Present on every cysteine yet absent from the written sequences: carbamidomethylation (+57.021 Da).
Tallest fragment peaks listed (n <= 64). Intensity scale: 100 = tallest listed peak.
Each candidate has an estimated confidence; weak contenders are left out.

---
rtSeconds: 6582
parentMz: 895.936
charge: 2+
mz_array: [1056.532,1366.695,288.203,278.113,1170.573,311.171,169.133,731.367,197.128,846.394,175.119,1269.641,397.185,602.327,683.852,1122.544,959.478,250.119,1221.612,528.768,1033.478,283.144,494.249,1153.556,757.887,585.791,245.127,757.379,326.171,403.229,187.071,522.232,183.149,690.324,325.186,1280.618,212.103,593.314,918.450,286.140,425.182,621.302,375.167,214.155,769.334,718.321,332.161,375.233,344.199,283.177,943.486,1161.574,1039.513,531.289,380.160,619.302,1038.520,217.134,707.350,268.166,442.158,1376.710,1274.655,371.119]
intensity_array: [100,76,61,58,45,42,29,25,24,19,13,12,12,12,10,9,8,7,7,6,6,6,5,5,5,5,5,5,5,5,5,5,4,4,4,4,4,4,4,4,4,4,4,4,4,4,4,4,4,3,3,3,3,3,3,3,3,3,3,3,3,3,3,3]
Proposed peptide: GGYFPVNPIDEAQDLR, probability 0.99
Monoisotopic mass: 1789.8635 Da
Explained intensity: 85%
Bond coverage: 13 of 15
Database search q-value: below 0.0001
From protein: Glutamine synthetase (glnA, Q5LR37)
Position in protein: 178-193
Residues the ladder does not order: G1-Y3
Ion assignments:
mz,ion
1056.532,y9
1366.695,y12
288.203,y2
278.113,b3
1170.573,y10
311.171,internal-PVN
169.133,internal-PV-CO
731.367,y6
197.128,internal-PV
846.394,y7
175.119,y1
1269.641,y11
397.185,a4
602.327,y5
683.852,y12^2+
959.478,y8
250.119,a3
528.768,y9^2+
1153.556,y10-NH3
757.887,y13^2+ isotope
585.791,y10^2+
245.127,internal-FP
757.379,y13^2+
326.171,internal-PID
403.229,y3
522.232,b5
325.186,internal-NPI
212.103,internal-NP
425.182,b4
621.302,b6
718.321,b7-NH3
344.199,internal-FPV
1039.513,y9-NH3
531.289,y4
1038.520,y9-H2O
217.134,internal-FP-CO

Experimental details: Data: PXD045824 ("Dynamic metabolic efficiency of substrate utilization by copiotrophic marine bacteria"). The study covers Alteromonas macleodii and Ruegeria pomeroyi DSS-3. Conditions of this sample: strain: DSS-3; material: cells; medium: acetate. The protein sample was treated with trypsin for digestion. Acquired on Orbitrap Fusion.